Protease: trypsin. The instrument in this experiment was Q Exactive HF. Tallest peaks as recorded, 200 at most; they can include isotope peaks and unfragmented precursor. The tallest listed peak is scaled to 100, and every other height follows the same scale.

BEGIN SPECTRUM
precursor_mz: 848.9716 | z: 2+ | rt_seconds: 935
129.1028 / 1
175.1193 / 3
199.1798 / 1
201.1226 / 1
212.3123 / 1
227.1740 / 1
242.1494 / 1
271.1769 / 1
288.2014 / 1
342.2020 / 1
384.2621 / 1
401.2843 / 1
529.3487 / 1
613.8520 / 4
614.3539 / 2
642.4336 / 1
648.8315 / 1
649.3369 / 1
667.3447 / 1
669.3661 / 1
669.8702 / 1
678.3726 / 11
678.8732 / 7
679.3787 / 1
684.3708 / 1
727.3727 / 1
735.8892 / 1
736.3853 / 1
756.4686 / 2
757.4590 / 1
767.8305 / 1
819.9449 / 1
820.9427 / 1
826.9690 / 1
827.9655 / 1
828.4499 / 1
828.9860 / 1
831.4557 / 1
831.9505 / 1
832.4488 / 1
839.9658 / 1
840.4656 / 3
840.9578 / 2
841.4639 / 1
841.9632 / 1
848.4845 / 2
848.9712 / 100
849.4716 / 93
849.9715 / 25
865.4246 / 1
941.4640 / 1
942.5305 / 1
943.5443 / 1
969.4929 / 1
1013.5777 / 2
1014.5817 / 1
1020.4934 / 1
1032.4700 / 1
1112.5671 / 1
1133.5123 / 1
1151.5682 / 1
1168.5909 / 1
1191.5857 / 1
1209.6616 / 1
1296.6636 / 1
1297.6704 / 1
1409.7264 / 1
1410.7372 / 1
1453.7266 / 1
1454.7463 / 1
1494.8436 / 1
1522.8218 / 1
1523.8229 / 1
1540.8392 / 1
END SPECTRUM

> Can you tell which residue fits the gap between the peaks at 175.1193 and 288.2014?
Spacing 113.0821 -> leucine or isoleucine (L/I), residue mass 113.0841.

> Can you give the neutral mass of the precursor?
It comes to 1695.929 Da, via (m/z − 1.00728) × 2.

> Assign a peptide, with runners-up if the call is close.
LLDEGRAGENIGALLR (confidence 99%)

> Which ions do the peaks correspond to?
175.1193 y1 | 199.1798 a2 | 227.1740 b2 | 242.1494 internal-IGA | 271.1769 y2-NH3 | 288.2014 y2 | 342.2020 b3 | 384.2621 y3-NH3 | 401.2843 y3 | 529.3487 y5 | 613.8520 y12++ | 614.3539 y12++ isotope | 642.4336 y6 | 648.8315 b13++ | 649.3369 b13++ isotope | 667.3447 b6-NH3 | 669.3661 y13-H2O++ | 669.8702 y13-H2O++ isotope | 678.3726 y13++ | 678.8732 y13++ isotope | 679.3787 y13++ 2nd isotope | 684.3708 b6 | 727.3727 y14-NH3++ | 735.8892 y14++ | 736.3853 y14++ isotope | 756.4686 y7 | 839.9658 parent-H2O++ | 840.4656 parent-NH3++ | 848.9712 parent++ | 849.4716 parent++ isotope | 849.9715 parent++ 2nd isotope | 941.4640 b9 | 942.5305 y9 | 1013.5777 y10 | 1014.5817 y10 isotope | 1151.5682 b11-NH3 | 1168.5909 b11 | 1209.6616 y12-NH3 | 1296.6636 b13 | 1297.6704 b13 isotope | 1409.7264 b14 | 1410.7372 b14 isotope | 1453.7266 y14-NH3 | 1522.8218 b15 | 1523.8229 b15 isotope

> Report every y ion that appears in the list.
y1, y2, y3, y5, y6, y7, y9, y10, y12, y13 and y14.

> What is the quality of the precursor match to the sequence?
We calculate m/z 848.9707, so the error is +1.1 ppm.

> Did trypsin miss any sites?
1 (after R6).